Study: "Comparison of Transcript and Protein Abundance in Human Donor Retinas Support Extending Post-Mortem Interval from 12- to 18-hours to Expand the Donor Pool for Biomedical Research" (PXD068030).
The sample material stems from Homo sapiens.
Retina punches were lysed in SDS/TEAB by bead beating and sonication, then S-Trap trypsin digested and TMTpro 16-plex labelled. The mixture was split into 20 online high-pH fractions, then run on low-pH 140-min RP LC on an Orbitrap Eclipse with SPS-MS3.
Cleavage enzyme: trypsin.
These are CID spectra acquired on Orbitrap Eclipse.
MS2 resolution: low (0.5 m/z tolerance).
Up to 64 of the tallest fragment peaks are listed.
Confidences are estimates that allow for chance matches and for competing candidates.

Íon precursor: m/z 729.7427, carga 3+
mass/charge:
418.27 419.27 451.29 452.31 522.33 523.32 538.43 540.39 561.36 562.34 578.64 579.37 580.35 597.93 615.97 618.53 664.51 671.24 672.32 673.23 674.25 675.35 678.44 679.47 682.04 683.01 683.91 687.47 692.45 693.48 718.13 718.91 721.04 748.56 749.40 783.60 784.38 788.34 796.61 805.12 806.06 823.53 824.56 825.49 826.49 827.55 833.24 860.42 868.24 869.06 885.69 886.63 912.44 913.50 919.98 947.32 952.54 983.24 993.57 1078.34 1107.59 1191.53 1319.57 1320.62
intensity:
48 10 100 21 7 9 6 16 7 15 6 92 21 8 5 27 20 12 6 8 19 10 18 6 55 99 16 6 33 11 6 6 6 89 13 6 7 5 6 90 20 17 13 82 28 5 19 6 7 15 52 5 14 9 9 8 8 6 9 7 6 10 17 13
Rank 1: [TMTpro]-IPYFPANQEMLQK[TMTpro] (very high, 99%)
Modified residues: a TMTpro tag on the N-terminus and a TMTpro tag on K13; Chemical formula: C89[13C]14H161N19[15N]4O26S; Theoretical neutral mass: 2186.2055 Da; Precursor error: +0.4 ppm; Matched intensity: 72%; Bonds covered: 10 of 12; Protein's organism: Homo sapiens; Residues the ladder does not order: P2-Y3, P5-A6
Fragment annotation: y1 451.29 | y2 579.37 | y3 692.45 | y4 823.53 | y5 952.54 | y7++ 597.93 | y9++ 682.04 | y12++ 885.69 | b1 418.27 | b3 678.44 | b4 825.49 | b6 993.57 | b7 1107.59 | b8++ 618.53 | b9++ 683.01 | b10++ 748.56 | b11++ 805.12 | b12++ 869.06 | y2-H2O 561.36 | y2-NH3 562.34 | b1 isotope 419.27 | y1 isotope 452.31 | y2 isotope 580.35 | b3 isotope 679.47 | y3 isotope 693.48 | b4 isotope 826.49